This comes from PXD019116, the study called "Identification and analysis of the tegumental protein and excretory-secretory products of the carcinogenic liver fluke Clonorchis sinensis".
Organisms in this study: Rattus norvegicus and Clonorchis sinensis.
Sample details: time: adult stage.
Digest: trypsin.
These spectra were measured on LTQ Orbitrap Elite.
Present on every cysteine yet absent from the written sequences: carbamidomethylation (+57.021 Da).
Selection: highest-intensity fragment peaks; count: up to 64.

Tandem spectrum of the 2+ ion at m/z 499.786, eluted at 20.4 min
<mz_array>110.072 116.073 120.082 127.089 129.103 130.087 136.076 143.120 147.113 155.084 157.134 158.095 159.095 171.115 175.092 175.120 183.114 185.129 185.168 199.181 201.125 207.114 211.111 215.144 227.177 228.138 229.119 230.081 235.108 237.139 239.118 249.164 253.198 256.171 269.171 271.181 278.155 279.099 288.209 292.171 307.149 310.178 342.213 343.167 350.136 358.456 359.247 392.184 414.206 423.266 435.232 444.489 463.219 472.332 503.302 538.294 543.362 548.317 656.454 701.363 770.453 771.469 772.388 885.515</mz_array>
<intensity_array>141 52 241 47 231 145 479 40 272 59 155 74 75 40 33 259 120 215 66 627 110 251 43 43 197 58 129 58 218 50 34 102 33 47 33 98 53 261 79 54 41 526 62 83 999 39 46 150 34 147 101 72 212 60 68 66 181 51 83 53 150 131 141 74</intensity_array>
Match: ILAYDLYK (very strong, 99%)
Mods: none
Formula: C49H75N9O13
Theoretical neutral mass: 997.5484 Da
Intensity explained: 48%
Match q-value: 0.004
Measured neutral mass: 997.557 Da
Interpreted peaks: 147.113 is y1, 310.178 is y2, 423.266 is y3, 538.294 is y4, 701.363 is y5, 772.388 is y6, 227.177 is b2, 129.103 is y1-H2O, 130.087 is y1-NH3, 292.171 is y2-H2O, 199.181 is a2, 350.136 is internal AYD, 392.184 is internal YDL, 463.219 is internal LAYD, 136.076 is imm. Y